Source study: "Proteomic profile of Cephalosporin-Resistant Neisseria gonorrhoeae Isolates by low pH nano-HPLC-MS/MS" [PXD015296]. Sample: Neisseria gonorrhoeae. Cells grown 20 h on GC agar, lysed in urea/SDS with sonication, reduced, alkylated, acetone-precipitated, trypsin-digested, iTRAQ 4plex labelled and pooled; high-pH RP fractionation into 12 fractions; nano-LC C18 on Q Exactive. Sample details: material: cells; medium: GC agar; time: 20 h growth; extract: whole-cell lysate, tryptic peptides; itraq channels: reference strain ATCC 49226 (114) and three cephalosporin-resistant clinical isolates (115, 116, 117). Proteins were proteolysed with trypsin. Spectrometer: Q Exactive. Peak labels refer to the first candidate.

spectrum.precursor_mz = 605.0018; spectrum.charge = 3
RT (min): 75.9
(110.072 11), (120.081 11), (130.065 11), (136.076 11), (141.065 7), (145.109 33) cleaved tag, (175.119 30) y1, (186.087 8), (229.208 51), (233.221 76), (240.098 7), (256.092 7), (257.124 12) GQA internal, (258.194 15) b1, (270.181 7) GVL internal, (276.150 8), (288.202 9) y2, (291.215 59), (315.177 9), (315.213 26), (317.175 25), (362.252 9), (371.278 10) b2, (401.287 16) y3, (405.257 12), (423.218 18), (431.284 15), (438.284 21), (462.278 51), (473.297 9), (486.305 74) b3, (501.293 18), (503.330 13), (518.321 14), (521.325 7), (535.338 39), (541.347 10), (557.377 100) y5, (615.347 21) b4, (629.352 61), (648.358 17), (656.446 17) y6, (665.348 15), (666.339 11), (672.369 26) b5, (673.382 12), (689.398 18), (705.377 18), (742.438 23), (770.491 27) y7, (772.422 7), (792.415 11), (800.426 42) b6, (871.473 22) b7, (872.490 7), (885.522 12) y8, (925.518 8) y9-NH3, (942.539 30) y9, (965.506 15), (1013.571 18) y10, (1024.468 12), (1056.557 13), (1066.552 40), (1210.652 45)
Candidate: [+144.1021]-LLDEGQAGDNVGVLLR, secure, 99%
Molecular formula: C75[13C]3H133N22[15N]O26; Matched intensity: 37%; Bonds covered: 14 of 15; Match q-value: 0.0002; Stretches of unproven order: G12-V13
Likely interfering peptide: [+144.1021]-AVWQLEQGASVAGANSGWGNK[+144.1021], 4+, precursor 605.32. Ions: y1 291.215, b2 315.213, y2 405.257, y3 462.278, b3 501.293, b4 629.352, y4 648.358, y5 705.377, b5 742.438, y6 792.415, b8 1056.557